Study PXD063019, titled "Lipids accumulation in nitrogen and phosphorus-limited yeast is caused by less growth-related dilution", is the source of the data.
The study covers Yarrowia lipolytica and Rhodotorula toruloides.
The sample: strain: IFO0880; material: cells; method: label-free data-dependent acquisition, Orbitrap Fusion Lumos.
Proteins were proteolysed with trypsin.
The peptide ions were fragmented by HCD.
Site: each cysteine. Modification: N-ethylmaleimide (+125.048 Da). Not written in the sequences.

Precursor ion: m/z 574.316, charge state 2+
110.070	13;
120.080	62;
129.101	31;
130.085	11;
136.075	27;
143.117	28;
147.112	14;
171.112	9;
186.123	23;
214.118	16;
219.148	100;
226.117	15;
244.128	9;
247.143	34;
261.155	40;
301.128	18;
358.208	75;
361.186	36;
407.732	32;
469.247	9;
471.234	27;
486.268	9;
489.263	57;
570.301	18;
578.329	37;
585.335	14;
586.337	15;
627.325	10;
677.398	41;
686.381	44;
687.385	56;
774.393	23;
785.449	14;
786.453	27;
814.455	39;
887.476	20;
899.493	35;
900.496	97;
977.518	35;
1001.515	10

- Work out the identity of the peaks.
  y(1)+ +K (147.112) | y(2)+ +N (261.155) | y(5)+ +GFI (578.329) | y(6)+ +V (677.398) | y(7)+ +H (814.455) | y(7)++ (407.732) | y(8)+ +Y (977.518) | y(8)++ (489.263) | b(2)+ +AV (171.112) | b(4)+ +YH (471.234) | b(5)+ +V (570.301) | b(6)+ +G (627.325) | b(7)+ +F (774.393) | b(8)+ +I (887.476) | b(9)+ +N (1001.515) | y(1)-H2O+ (129.101) | y(1)-NH3+ (130.085) | y(2)-NH3+ (244.128) | a(2)+ (143.117) | int(YH) (301.128) | immonium H (110.070) | immonium F (120.080) | immonium Y (136.075)

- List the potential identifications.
  1. AVYHVGFINK [high, 99%]
Likely interfering peptide: FVNVTVQPGGK (2+), giving b(2)+ (247.143) | y(4)+ (358.208) | b(3)+ (361.186) | y(5)+ (486.268) | y(6)+ (585.335) | y(7)+ (686.381) | y(8)+ (785.449) | y(9)+ (899.493)